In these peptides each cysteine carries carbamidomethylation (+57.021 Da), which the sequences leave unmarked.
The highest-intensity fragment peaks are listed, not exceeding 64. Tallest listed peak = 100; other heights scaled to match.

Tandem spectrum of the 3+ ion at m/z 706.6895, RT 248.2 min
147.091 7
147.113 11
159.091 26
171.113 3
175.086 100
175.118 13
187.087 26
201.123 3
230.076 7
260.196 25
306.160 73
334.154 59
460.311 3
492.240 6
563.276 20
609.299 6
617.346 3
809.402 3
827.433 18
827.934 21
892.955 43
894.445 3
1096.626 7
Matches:
1. FWMSFGEHYINVFTVLK: 0.90
Formula: C104H144N22O24S | Theoretical neutral mass: 2117.0445 Da | Mass error: +1.0 ppm | Explained intensity: 60% | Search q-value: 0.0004 | From protein: Saccharopine dehydrogenase (PP_2928, Q88IS1) | Residues: 257-273 | Organism: Pseudomonas putida | Stretches of unproven order: F1-W2, S4-E7, Y9-F13, T14-V15
Peak labels: 147.113 = y1 | 159.091 = imm(W) | 201.123 = internal TV | 260.196 = y2 | 306.160 = a2 | 334.154 = b2 | 460.311 = y4 | 617.346 = y10(2+) | 827.433 = y14(2+) | 827.934 = y14(2+)+i | 892.955 = y15(2+) | 1096.626 = y9

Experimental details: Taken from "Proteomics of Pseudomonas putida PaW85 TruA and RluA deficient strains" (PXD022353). In terms of species, the sample is from Pseudomonas putida KT2440. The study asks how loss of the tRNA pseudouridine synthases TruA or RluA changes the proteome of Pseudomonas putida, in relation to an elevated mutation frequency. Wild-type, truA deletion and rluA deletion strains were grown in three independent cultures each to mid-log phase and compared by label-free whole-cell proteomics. Sample conditions: strain: PaW85 (KT2440 isogenic); material: whole cells; genotype: wild type; medium: M9 glucose + casamino acids; time: mid-log phase. Proteins were digested with trypsin. For these measurements the instrument was LTQ Orbitrap XL.